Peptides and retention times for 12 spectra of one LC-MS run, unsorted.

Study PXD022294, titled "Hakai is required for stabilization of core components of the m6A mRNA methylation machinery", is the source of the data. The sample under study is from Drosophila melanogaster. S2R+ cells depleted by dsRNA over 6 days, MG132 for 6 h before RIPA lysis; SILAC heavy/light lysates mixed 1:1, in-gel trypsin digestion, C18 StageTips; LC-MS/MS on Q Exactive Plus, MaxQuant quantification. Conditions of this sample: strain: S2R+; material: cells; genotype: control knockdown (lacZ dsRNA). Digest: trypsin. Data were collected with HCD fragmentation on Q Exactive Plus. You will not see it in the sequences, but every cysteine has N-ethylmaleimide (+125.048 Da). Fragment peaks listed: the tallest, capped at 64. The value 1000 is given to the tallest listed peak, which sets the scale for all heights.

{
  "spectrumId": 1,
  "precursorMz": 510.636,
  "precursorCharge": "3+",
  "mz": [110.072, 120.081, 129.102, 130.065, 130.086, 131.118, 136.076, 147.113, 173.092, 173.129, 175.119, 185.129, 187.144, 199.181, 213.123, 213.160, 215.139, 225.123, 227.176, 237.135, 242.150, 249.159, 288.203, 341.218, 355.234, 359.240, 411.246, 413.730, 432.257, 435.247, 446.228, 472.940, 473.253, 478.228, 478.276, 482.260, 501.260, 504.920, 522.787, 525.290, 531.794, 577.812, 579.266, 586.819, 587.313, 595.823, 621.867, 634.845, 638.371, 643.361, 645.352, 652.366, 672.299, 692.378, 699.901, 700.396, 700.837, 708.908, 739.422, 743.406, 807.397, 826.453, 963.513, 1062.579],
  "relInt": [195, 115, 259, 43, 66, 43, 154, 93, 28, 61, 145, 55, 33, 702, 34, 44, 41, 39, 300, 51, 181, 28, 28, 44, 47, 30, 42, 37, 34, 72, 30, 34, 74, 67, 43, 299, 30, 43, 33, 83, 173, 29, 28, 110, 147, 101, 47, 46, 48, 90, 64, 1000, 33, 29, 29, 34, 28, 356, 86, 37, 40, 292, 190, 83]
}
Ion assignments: {"y1 +R": 175.119, "y3 +HV": 411.246, "y4 +N": 525.290, "y5 +I": 638.371, "y6 +T": 739.422, "y7 +S": 826.453, "y7²⁺": 413.730, "y8 +H": 963.513, "y8²⁺": 482.260, "y9 +V": 1062.579, "y9²⁺": 531.794, "y10²⁺ +Q": 595.823, "y11²⁺ +L": 652.366, "y11³⁺": 435.247, "y12²⁺ +L": 708.908, "y12³⁺": 472.940, "b2 +LL": 227.176, "y8-H2O²⁺": 473.253, "y9-H2O²⁺": 522.787, "y10-H2O²⁺": 586.819, "y10-NH3²⁺": 587.313, "y11-H2O²⁺": 643.361, "y12-H2O²⁺": 699.901, "y12-NH3²⁺": 700.396, "a2": 199.181, "int. TI-CO": 187.144, "int. TI": 215.139, "int. VH": 237.135, "int. LQ": 242.150, "int. LQV": 341.218, "int. LLQ": 355.234, "int. LQVH": 478.276, "imm. H": 110.072}
Assignment: LLLQVHSTINHVR (prob. 99%)
Elution time: 95.4 minutes

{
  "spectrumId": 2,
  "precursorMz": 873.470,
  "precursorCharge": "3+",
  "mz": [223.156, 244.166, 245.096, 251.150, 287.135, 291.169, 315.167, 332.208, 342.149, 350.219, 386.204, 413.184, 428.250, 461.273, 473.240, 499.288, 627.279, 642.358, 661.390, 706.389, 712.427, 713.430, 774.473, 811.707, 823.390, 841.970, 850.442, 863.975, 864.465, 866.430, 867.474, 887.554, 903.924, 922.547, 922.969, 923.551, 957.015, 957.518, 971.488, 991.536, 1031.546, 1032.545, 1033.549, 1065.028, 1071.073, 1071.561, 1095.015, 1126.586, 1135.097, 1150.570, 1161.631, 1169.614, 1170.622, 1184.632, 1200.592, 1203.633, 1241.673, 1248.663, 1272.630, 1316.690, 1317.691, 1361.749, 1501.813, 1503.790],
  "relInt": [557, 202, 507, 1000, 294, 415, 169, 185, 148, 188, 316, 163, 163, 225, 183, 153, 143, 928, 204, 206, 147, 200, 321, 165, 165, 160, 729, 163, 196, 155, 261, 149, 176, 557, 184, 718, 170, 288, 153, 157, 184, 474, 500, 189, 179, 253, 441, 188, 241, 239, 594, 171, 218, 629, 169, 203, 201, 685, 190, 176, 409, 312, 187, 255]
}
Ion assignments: {"y3 +GSK": 291.169, "y5 +AV": 461.273, "y7 +TV": 661.390, "y8 +L": 774.473, "y9 +I": 887.554, "y13²⁺": 642.358, "y17²⁺": 863.975, "y18²⁺ +W": 957.015, "y20²⁺ +LD": 1071.073, "y21²⁺ +Q": 1135.097, "y22²⁺ +V": 1184.632, "b2 +HL": 251.150, "b3 +V": 350.219, "b6 +QLD": 706.389, "b8 +WV": 991.536, "b15²⁺": 866.430, "b16²⁺ +I": 922.969, "y21-NH3²⁺": 1126.586, "b3-H2O": 332.208, "b11-H2O": 1317.691, "a2": 223.156, "prec-H2O³⁺": 867.474, "int. AVGS": 315.167, "y18²⁺ iso1": 957.518}
Assignment: HLVQLDWVSKEDGSHILTVAVGSK (prob. 99%)
Probable co-eluting peptide: TGQVISPTMTAASTLLR, 2+, precursor 873.97. Ions: b3 287.135, b4 386.204, b5 499.288, y11 1161.631, y12 1248.663, y13 1361.749
Elution time: 168.5 minutes

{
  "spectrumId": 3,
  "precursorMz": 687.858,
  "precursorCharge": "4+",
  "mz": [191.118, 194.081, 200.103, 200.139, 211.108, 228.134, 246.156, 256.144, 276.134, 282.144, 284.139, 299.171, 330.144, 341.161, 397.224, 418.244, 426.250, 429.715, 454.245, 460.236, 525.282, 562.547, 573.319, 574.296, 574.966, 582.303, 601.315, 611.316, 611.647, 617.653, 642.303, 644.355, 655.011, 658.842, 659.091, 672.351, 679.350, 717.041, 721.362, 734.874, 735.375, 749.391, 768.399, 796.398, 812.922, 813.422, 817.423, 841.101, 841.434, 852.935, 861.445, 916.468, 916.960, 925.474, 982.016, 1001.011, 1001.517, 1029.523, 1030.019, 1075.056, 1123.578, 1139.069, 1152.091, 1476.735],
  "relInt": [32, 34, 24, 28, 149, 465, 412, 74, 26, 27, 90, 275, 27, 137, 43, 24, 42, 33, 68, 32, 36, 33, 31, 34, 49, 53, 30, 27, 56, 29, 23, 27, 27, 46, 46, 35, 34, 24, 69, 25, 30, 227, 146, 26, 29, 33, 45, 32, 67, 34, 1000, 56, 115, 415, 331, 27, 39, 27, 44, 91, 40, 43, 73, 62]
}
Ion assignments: {"y2 +AR": 246.156, "y5 +NVD": 574.296, "y6 +F": 721.362, "y7²⁺ +H": 429.715, "y13²⁺": 734.874, "y15²⁺ +GV": 812.922, "y16²⁺ +P": 861.445, "y17²⁺ +Q": 925.474, "y18²⁺ +L": 982.016, "y18³⁺": 655.011, "y19²⁺ +W": 1075.056, "y19³⁺": 717.041, "y20²⁺ +P": 1123.578, "y20³⁺": 749.391, "y21²⁺ +G": 1152.091, "y21³⁺": 768.399, "y22³⁺ +F": 817.423, "y23³⁺ +A": 841.101, "b2 +VQ": 228.134, "b3 +A": 299.171, "y16-NH3²⁺": 852.935, "y17-H2O²⁺": 916.468, "y17-NH3²⁺": 916.960, "b2-NH3": 211.108, "b3-NH3": 282.144, "b6-H2O": 582.303, "a2": 200.139, "int. QA": 200.103, "int. PW-CO": 256.144, "int. AFG": 276.134, "int. PW": 284.139, "int. GPW": 341.161, "int. PWL": 397.224, "int. GPWL": 454.245, "int. PWLQ": 525.282, "y13²⁺ iso1": 735.375, "y15²⁺ iso1": 813.422, "y23³⁺ iso1": 841.434}
Assignment: VQAFGPWLQPGVRPNAATHFNVDAR (prob. 99%)
Elution time: 162.1 minutes

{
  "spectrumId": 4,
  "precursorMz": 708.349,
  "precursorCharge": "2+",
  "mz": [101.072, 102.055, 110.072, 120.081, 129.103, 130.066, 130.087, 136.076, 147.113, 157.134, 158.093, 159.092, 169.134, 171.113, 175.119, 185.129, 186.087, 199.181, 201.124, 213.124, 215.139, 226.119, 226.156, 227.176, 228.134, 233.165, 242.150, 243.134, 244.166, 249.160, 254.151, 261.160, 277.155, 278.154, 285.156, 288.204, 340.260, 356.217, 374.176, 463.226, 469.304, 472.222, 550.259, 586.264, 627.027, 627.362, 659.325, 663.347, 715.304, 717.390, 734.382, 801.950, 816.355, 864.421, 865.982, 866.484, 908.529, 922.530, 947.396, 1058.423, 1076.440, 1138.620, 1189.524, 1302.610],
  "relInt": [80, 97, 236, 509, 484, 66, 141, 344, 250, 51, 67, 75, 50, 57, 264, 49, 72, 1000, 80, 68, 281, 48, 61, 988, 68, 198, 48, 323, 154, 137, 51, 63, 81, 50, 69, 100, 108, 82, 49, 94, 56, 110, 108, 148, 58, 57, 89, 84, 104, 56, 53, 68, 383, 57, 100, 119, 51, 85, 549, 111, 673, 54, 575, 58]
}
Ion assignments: {"y1 +K": 147.113, "y2 +P": 244.166, "y3 +C": 472.222, "y4 +N": 586.264, "y5 +E": 715.304, "y6 +T": 816.355, "y7 +M": 947.396, "y8 +E": 1076.440, "y9 +I": 1189.524, "y10 +L": 1302.610, "b2 +LL": 227.176, "b3 +I": 340.260, "b4 +E": 469.304, "y1-H2O": 129.103, "y1-NH3": 130.087, "y2-H2O": 226.156, "y8-H2O": 1058.423, "a2": 199.181, "int. IE-CO": 215.139, "int. IE": 243.134, "int. LIE": 356.217, "int. IEM": 374.176, "imm. E": 102.055}
Assignment: LLIEMTENCPK (prob. 99%)
Elution time: 150.9 minutes

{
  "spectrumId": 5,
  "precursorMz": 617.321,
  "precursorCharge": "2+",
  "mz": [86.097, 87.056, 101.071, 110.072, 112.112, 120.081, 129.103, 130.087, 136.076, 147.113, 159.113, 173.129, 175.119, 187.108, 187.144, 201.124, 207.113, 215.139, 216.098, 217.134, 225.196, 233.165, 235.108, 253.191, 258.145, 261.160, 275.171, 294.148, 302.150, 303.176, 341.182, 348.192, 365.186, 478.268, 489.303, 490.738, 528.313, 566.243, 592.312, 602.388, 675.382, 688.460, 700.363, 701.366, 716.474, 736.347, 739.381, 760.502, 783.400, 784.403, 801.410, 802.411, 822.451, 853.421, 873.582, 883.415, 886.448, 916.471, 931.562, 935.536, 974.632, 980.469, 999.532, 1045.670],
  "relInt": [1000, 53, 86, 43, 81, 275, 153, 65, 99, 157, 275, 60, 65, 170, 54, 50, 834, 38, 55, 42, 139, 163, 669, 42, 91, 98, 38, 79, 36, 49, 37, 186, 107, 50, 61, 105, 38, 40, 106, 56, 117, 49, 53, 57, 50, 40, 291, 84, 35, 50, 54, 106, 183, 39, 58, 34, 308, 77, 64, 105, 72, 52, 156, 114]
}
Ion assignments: {"y1 +K": 147.113, "y2 +M(+15.99)": 294.148, "y3 +A": 365.186, "y4 +L": 478.268, "y5 +N": 592.312, "y6 +F": 739.381, "y7 +F": 886.448, "y8 +L": 999.532, "b2 +SF": 235.108, "b3 +L": 348.192, "y1-H2O": 129.103, "y1-NH3": 130.087, "y5-CH4SO": 528.313, "y6-CH4SO": 675.382, "y7-CH4SO": 822.451, "y8-CH4SO": 935.536, "a2": 207.113, "int. FL-CO": 233.165, "int. FL": 261.160, "imm. L/I": 86.097, "imm. N": 87.056, "imm. F": 120.081}
Assignment: SFLFFNLAM(+15.99)K (prob. 99%)
Elution time: 204.5 minutes

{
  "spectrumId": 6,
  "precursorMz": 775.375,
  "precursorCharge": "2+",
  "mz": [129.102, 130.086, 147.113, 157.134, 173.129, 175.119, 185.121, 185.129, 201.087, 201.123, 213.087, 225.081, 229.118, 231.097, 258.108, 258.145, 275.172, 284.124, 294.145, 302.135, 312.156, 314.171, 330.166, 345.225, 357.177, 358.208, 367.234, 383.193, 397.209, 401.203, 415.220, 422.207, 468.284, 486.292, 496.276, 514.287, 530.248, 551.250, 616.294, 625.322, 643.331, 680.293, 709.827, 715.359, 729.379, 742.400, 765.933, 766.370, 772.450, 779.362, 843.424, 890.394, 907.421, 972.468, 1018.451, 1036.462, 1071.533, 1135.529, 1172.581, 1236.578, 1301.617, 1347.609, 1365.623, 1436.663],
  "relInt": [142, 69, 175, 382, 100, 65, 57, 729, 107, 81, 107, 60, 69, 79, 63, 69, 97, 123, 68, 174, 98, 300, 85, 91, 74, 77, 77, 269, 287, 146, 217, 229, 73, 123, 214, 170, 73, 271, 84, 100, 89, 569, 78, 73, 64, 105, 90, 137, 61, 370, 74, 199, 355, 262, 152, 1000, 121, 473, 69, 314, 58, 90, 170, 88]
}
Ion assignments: {"y1 +K": 147.113, "y2 +Q": 275.172, "y3 +M(+15.99)": 422.207, "y4 +E": 551.250, "y5 +E": 680.293, "y6 +V": 779.362, "y7 +Q": 907.421, "y8 +E": 1036.462, "y9 +V": 1135.529, "y10 +T": 1236.578, "y11 +E": 1365.623, "y12 +A": 1436.663, "b2 +IA": 185.129, "b3 +E": 314.171, "b4 +T": 415.220, "b5 +V": 514.287, "b6 +E": 643.331, "y1-H2O": 129.102, "y1-NH3": 130.086, "y2-NH3": 258.145, "y3-CH4SO": 358.208, "y5-CH4SO": 616.294, "y6-CH4SO": 715.359, "y7-CH4SO": 843.424, "y7-NH3": 890.394, "y8-CH4SO": 972.468, "y8-H2O": 1018.451, "y9-CH4SO": 1071.533, "y10-CH4SO": 1172.581, "y11-CH4SO": 1301.617, "y11-H2O": 1347.609, "y12-H2O²⁺": 709.827, "b4-H2O": 397.209, "b5-H2O": 496.276, "b6-H2O": 625.322, "a2": 157.134, "a5": 486.292, "prec-H2O²⁺": 766.370, "int. TV-CO": 173.129, "int. AE": 201.087, "int. TV": 201.123, "int. ET-H2O": 213.087, "int. VE": 229.118, "int. ET": 231.097, "int. EQ": 258.108, "int. AET-H2O": 284.124, "int. AET": 302.135, "int. ETV-H2O": 312.156, "int. ETV": 330.166, "int. VEQ": 357.177, "int. AETV": 401.203}
Assignment: IAETVEQVEEM(+15.99)QK (prob. 99%)
Elution time: 84.4 minutes

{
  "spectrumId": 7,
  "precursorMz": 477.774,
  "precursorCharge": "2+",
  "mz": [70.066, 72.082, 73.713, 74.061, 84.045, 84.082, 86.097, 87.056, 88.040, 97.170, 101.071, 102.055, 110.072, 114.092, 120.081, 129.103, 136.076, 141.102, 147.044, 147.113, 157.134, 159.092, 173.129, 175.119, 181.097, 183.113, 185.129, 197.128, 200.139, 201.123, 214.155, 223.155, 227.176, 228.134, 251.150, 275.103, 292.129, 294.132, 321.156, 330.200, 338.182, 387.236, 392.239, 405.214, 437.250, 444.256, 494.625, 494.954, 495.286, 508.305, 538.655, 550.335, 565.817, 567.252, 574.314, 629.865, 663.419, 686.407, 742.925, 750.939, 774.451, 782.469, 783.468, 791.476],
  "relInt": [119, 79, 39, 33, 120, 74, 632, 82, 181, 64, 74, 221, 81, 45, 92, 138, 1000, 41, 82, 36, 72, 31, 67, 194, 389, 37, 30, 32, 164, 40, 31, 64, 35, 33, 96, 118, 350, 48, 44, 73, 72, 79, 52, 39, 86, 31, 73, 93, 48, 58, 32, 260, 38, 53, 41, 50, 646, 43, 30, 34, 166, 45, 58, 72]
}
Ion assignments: {"y1 +R": 175.119, "y2 +Y": 338.182, "y3 +V": 437.250, "y4 +L": 550.335, "y5 +L": 663.419, "y6 +Q": 791.476, "b2 +YQ": 292.129, "b3 +L": 405.214, "y2-NH3": 321.156, "y6-NH3": 774.451, "b2-NH3": 275.103, "int. LL": 227.176, "imm. V": 72.082, "imm. Q-NH3": 84.045, "imm. L/I": 86.097, "imm. Q": 101.071, "imm. Y": 136.076}
Assignment: YQLLVYR (prob. 99%)
Elution time: 118.6 minutes

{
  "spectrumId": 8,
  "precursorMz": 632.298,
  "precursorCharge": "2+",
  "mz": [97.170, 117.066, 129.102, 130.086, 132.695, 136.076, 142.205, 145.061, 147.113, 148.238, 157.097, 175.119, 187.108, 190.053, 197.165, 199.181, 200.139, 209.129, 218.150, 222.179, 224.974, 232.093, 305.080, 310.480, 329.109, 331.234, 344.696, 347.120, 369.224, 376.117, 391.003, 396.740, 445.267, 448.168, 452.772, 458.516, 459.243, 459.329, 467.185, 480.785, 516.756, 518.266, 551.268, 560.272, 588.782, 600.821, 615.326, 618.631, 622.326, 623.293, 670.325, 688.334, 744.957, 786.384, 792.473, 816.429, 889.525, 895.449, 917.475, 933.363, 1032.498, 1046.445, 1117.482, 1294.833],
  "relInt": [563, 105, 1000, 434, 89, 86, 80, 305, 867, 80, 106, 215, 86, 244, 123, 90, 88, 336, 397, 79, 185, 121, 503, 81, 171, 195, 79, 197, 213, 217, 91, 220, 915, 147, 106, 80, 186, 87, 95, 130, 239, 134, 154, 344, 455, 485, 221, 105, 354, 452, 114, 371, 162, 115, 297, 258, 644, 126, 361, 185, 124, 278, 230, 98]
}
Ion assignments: {"y1 +K": 147.113, "y2 +A": 218.150, "y3 +L": 331.234, "y5 +CE": 688.334, "y6 +K": 816.429, "y7 +T": 917.475, "y7²⁺": 459.243, "y8 +D": 1032.498, "y8²⁺": 516.756, "y9²⁺ +S": 560.272, "y10²⁺ +G": 588.782, "b2 +SG": 145.061, "b3 +S": 232.093, "b4 +D": 347.120, "b5 +T": 448.168, "b8 +KCE": 933.363, "b8²⁺": 467.185, "b9 +L": 1046.445, "b10 +A": 1117.482, "y1-H2O": 129.102, "y1-NH3": 130.086, "y2-H2O": 200.139, "y5-H2O": 670.325, "y9-H2O²⁺": 551.268, "b4-H2O": 329.109, "a2": 117.066, "prec-H2O²⁺": 623.293}
Assignment: SGSDTKCELAK (prob. 99%)
Elution time: 50.3 minutes

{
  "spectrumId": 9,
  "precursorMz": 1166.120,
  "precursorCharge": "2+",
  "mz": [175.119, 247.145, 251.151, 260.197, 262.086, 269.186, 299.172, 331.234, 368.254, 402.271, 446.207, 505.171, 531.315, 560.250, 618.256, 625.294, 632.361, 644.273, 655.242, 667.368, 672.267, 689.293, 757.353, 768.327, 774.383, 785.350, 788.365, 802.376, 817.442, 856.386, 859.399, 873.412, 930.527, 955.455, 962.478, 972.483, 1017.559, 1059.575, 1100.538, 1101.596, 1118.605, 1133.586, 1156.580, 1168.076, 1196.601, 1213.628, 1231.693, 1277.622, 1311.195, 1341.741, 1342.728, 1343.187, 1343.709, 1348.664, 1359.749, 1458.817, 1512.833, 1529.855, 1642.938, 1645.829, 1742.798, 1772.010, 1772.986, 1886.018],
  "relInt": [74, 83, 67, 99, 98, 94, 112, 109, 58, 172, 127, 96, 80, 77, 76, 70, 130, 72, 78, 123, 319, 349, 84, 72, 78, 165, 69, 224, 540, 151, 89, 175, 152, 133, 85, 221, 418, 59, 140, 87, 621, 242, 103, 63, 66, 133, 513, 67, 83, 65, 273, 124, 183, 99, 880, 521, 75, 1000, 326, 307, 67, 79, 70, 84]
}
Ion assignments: {"y2 +LK": 260.197, "y3 +A": 331.234, "y4 +A": 402.271, "y5 +E": 531.315, "y6 +T": 632.361, "y8 +GQ": 817.442, "y9 +L": 930.527, "y10 +S": 1017.559, "y11 +T": 1118.605, "y12 +L": 1231.693, "y13 +Q": 1359.749, "y14 +V": 1458.817, "y15 +A": 1529.855, "y16 +I": 1642.938, "y18 +NE": 1886.018, "b3 +LAN": 299.172, "b4 +M(+15.99)": 446.207, "b5 +N": 560.250, "b6 +E": 689.293, "b7 +I": 802.376, "b8 +A": 873.412, "b9 +V": 972.483, "b10 +Q": 1100.538, "b11 +L": 1213.628, "y13-H2O": 1341.741, "y13-NH3": 1342.728, "y15-NH3": 1512.833, "b6-CH4SO": 625.294, "b6-NH3": 672.267, "b7-NH3": 785.350, "b8-NH3": 856.386, "b9-NH3": 955.455, "b11-NH3": 1196.601, "a7": 774.383, "int. NM(+15.99)": 262.086, "int. NM(+15.99)NE": 505.171}
Assignment: LANM(+15.99)NEIAVQLTSLGQTEAALK (prob. 99%)
Elution time: 195.6 minutes

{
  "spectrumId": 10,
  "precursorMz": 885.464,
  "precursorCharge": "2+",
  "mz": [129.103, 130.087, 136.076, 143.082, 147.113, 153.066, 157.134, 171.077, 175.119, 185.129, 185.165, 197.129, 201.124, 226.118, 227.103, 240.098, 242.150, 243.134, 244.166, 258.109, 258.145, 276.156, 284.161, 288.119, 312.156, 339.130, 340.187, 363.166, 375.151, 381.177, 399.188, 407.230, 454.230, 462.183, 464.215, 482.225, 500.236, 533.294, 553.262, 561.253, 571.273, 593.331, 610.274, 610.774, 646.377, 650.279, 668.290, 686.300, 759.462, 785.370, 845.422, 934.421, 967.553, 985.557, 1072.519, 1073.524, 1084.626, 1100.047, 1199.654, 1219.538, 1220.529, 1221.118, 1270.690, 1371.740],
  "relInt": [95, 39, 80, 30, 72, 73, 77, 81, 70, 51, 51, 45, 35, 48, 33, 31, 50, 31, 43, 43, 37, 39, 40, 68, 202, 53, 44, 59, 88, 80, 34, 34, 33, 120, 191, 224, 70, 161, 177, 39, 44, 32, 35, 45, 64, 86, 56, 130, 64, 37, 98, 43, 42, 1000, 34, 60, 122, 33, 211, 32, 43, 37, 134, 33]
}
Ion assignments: {"y1 +K": 147.113, "y2 +E": 276.156, "y5 +GTV": 533.294, "y6 +L": 646.377, "y7 +L": 759.462, "y9 +PE": 985.557, "y10 +V": 1084.626, "y11 +D": 1199.654, "y12 +A": 1270.690, "y13 +T": 1371.740, "b3 +(-17.03)-QIS": 312.156, "b4 +S": 399.188, "b5 +T": 500.236, "b6 +A": 571.273, "b7 +D": 686.300, "b8 +V": 785.370, "y1-H2O": 129.103, "y1-NH3": 130.087, "y2-H2O": 258.145, "y9-H2O": 967.553, "b4-H2O": 381.177, "b5-H2O": 482.225, "b6-H2O": 553.262, "b7-H2O": 668.290, "a2": 197.129, "a3": 284.161, "int. IS": 201.124, "int. PE": 227.103, "int. EL": 243.134, "int. TAD": 288.119, "int. PEL": 340.187, "int. STAD": 375.151}
Assignment: (-17.03)-QISSTADVPELLGTVEK (prob. 99%)
Elution time: 205.0 minutes

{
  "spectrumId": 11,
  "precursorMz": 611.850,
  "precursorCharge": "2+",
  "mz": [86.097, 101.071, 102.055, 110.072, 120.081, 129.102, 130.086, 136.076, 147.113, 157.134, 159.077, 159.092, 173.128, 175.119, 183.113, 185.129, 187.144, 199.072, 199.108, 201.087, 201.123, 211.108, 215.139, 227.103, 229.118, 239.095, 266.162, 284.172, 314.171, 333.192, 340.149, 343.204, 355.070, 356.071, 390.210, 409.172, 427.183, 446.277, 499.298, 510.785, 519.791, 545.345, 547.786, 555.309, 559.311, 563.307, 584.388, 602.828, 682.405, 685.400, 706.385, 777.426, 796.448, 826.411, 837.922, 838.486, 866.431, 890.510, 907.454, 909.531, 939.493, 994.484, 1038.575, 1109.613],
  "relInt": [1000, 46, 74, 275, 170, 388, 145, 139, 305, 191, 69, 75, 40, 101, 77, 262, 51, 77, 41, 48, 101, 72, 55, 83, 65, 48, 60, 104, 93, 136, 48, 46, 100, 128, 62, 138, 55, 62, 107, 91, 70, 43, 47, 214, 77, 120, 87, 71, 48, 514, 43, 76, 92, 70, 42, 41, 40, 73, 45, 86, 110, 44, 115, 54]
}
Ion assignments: {"y1 +K": 147.113, "y2 +W": 333.192, "y3 +L": 446.277, "y4 +V": 545.345, "y5 +H": 682.405, "y6 +N": 796.448, "y7 +L": 909.531, "y8 +E": 1038.575, "y8²⁺": 519.791, "y9 +A": 1109.613, "y9²⁺": 555.309, "b2 +LA": 185.129, "b3 +E": 314.171, "b7": 777.426, "b8 +L": 890.510, "y1-H2O": 129.102, "y1-NH3": 130.086, "y6-NH3²⁺": 390.210, "y8-H2O²⁺": 510.785, "a2": 157.134, "int. AE": 201.087, "imm. L/I": 86.097, "imm. E": 102.055, "imm. H": 110.072, "imm. W": 159.092}
Assignment: LAELNHVLWK (prob. 99%)
Elution time: 125.1 minutes

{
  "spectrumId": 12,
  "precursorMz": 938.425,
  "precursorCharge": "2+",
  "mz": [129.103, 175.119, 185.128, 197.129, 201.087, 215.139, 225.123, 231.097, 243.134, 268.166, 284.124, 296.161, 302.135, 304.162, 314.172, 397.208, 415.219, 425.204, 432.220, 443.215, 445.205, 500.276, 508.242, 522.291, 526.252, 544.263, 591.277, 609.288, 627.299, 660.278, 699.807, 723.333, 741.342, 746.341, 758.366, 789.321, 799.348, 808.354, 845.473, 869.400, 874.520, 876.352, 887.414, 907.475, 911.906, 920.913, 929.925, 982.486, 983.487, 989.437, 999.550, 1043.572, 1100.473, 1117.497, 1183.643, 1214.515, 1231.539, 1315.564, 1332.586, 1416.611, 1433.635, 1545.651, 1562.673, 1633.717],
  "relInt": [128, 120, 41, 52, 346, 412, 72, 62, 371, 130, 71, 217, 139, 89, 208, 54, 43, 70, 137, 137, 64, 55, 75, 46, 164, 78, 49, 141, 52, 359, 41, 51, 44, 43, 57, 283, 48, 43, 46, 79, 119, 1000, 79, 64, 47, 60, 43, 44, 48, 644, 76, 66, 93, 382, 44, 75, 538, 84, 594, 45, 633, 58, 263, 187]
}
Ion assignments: {"y1 +R": 175.119, "y2 +E": 304.162, "y3 +Q": 432.220, "y4 +C": 660.278, "y5 +E": 789.321, "y6 +S": 876.352, "y7 +L": 989.437, "y8 +Q": 1117.497, "y9 +N": 1231.539, "y10 +T": 1332.586, "y11 +T": 1433.635, "y12 +E": 1562.673, "y13 +A": 1633.717, "b2 +EL": 243.134, "b3 +A": 314.172, "b4 +E": 443.215, "b5 +T": 544.263, "b8 +TNQ": 887.414, "y8-NH3": 1100.473, "y9-NH3": 1214.515, "y10-NH3": 1315.564, "y11-NH3": 1416.611, "y12-NH3": 1545.651, "y13-H2O²⁺": 808.354, "b2-H2O": 225.123, "b3-H2O": 296.161, "b4-H2O": 425.204, "b5-H2O": 526.252, "b6-H2O": 627.299, "b7-H2O": 741.342, "b8-H2O": 869.400, "b9-H2O": 982.486, "a2": 215.139, "a4": 415.219, "int. LA": 185.128, "int. AE": 201.087, "int. ET": 231.097, "int. AET-H2O": 284.124, "int. AET": 302.135, "int. TTNQ": 445.205, "b9-H2O iso1": 983.487}
Assignment: ELAETTNQLSECQER (prob. 99%)
Elution time: 105.5 minutes